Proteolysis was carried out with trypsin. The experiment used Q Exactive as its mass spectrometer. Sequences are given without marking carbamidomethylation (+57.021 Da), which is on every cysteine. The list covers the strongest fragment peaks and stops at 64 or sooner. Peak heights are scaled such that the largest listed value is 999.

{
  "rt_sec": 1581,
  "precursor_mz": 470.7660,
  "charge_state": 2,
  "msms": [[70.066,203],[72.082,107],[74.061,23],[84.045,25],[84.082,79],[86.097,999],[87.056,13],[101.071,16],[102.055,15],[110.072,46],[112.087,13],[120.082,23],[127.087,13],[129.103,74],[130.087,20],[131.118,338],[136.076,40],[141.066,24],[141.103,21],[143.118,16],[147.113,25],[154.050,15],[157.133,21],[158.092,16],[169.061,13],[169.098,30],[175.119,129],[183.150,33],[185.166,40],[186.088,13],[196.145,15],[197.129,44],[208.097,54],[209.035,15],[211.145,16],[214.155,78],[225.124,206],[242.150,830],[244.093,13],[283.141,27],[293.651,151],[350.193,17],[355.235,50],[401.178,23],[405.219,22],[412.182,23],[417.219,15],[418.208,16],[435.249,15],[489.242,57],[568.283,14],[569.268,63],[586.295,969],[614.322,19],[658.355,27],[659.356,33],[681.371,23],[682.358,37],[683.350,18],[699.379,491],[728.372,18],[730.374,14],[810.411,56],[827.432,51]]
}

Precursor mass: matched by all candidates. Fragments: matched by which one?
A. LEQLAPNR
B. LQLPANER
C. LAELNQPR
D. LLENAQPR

Answer: B

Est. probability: 99%
Peak labels: imm P at 70.066 | imm E-H2O at 84.045 | imm L/I at 86.097 | imm N at 87.056 | imm Q at 101.071 | imm E at 102.055 | imm R-NH3 at 112.087 | int PA-CO at 141.103 | y(1)-NH3 at 158.092 | int PA at 169.098 | y(1) at 175.119 | int LP-CO at 183.150 | int AN at 186.088 | int LP at 211.145 | a(2) at 214.155 | b(2)-NH3 at 225.124 | b(2) at 242.150 | int NE at 244.093 | int PAN at 283.141 | y(5)++ at 293.651 | y(6)++ at 350.193 | b(3) at 355.235 | y(3)-NH3 at 401.178 | y(7)-H2O++ at 405.219 | int PANE at 412.182 | y(3) at 418.208 | y(4) at 489.242 | y(5)-H2O at 568.283 | y(5)-NH3 at 569.268 | y(5) at 586.295 | y(6)-H2O at 681.371 | y(6)-NH3 at 682.358 | y(6) at 699.379 | y(7)-NH3 at 810.411 | y(7) at 827.432